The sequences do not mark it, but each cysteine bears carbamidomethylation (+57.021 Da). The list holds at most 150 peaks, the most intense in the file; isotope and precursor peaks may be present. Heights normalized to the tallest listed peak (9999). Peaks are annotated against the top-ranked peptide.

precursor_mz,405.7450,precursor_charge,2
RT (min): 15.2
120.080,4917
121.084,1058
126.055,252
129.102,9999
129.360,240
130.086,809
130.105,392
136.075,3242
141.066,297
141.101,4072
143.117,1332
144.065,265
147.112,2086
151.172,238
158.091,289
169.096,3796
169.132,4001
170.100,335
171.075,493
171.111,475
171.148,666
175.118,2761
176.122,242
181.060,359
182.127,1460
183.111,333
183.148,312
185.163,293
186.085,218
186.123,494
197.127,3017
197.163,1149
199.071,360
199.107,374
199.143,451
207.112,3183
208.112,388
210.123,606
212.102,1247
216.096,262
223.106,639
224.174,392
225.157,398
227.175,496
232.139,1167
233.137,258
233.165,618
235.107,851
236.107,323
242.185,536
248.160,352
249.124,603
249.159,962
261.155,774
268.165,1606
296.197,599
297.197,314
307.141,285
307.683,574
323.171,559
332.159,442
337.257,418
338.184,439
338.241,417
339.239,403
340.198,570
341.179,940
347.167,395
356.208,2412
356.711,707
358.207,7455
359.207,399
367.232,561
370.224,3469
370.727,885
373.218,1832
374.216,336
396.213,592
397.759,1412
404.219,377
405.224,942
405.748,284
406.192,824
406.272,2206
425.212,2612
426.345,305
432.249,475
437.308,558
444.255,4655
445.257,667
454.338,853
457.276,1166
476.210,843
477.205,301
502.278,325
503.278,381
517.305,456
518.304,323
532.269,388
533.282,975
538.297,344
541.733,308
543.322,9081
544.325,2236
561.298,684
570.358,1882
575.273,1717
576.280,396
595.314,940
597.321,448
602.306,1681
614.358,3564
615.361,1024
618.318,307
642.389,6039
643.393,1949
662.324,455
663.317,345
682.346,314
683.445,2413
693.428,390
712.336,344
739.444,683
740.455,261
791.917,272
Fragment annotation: {"141.101": "a2", "158.091": "y1-17", "169.096": "b2", "170.100": "b2 isotope", "175.118": "y1", "176.122": "y1 isotope", "268.165": "b3", "296.197": "int PVV", "339.239": "a4", "367.232": "b4", "370.224": "y7^2+", "370.727": "y7^2+ isotope", "373.218": "y3", "444.255": "y4", "445.257": "y4 isotope", "543.322": "y5", "544.325": "y5 isotope", "642.389": "y6", "643.393": "y6 isotope", "739.444": "y7"}
Best candidate: APVVAPTR (secure)
Formula: C36H63N11O10 | Intensity explained: 31% | Cleavages seen: 6 of 7 | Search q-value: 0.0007 | Observed mass: 809.475 Da

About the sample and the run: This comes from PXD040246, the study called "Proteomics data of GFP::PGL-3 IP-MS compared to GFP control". The origin of the sample is Caenorhabditis elegans. Sample conditions: material: embryos; treatment: heat stress (26 °C); extract: GFP-Trap immunoprecipitation. Proteolytic enzyme: trypsin. Data were collected with HCD fragmentation on Orbitrap Exploris 480.